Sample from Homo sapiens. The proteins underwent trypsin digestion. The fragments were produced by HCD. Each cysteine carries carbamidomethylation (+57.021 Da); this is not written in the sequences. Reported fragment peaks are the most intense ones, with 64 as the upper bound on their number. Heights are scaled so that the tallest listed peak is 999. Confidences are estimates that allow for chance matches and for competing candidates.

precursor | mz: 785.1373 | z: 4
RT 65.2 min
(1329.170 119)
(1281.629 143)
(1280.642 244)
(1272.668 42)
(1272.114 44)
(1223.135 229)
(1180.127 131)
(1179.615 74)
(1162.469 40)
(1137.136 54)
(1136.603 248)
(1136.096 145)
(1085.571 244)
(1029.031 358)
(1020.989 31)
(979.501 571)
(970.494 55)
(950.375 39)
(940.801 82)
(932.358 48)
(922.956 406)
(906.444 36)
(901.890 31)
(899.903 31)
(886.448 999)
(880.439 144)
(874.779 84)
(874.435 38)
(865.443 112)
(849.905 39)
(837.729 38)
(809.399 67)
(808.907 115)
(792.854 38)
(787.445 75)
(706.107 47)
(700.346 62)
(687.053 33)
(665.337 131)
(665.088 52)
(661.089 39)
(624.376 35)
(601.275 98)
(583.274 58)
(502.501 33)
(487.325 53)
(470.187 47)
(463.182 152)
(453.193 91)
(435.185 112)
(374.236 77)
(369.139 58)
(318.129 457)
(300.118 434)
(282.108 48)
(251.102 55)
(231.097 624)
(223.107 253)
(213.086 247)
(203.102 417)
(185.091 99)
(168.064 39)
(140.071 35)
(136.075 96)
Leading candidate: TESYPDSSTLVIDIAERDDSGVYHINLK (99%)
Modified residues: none | Intensity explained: 79% | Bond coverage: 17 of 27 | Protein match: Myosin-binding protein C, slow-type (MYBPC1, Q00872) | Location: 575-602 | Measured neutral mass: 3136.520 Da | Order not shown by the fragments: T1-E2, A15-V22, N26-K28
Fragment ions:
(1329.170 119) [y24++]
(1281.629 143) [unknown]
(1280.642 244) [y23++]
(1272.668 42) [unknown]
(1272.114 44) [y23-NH3++]
(1223.135 229) [y22++]
(1180.127 131) [y21++ iso1]
(1179.615 74) [y21++]
(1162.469 40) [unknown]
(1137.136 54) [unknown]
(1136.603 248) [y20++ iso1]
(1136.096 145) [y20++]
(1085.571 244) [y19++]
(1029.031 358) [y18++]
(1020.989 31) [unknown]
(979.501 571) [y17++]
(970.494 55) [y17-H2O++]
(950.375 39) [b9-H2O]
(940.801 82) [y25+++]
(932.358 48) [unknown]
(922.956 406) [y16++]
(906.444 36) [unknown]
(901.890 31) [unknown]
(899.903 31) [unknown]
(886.448 999) [y24+++]
(880.439 144) [unknown]
(874.779 84) [unknown]
(874.435 38) [unknown]
(865.443 112) [y15++]
(849.905 39) [unknown]
(837.729 38) [unknown]
(809.399 67) [unknown]
(808.907 115) [y14++]
(792.854 38) [unknown]
(787.445 75) [y6]
(706.107 47) [unknown]
(700.346 62) [y12-NH3++]
(687.053 33) [unknown]
(665.337 131) [unknown]
(665.088 52) [unknown]
(661.089 39) [unknown]
(624.376 35) [y5]
(601.275 98) [unknown]
(583.274 58) [unknown]
(502.501 33) [unknown]
(487.325 53) [y4]
(470.187 47) [unknown]
(463.182 152) [b4-H2O]
(453.193 91) [unknown]
(435.185 112) [unknown]
(374.236 77) [y3]
(369.139 58) [unknown]
(318.129 457) [b3]
(300.118 434) [b3-H2O]
(282.108 48) [unknown]
(251.102 55) [internal SY]
(231.097 624) [b2]
(223.107 253) [internal SY-CO]
(213.086 247) [b2-H2O]
(203.102 417) [a2]
(185.091 99) [unknown]
(168.064 39) [unknown]
(140.071 35) [unknown]
(136.075 96) [imm. Y]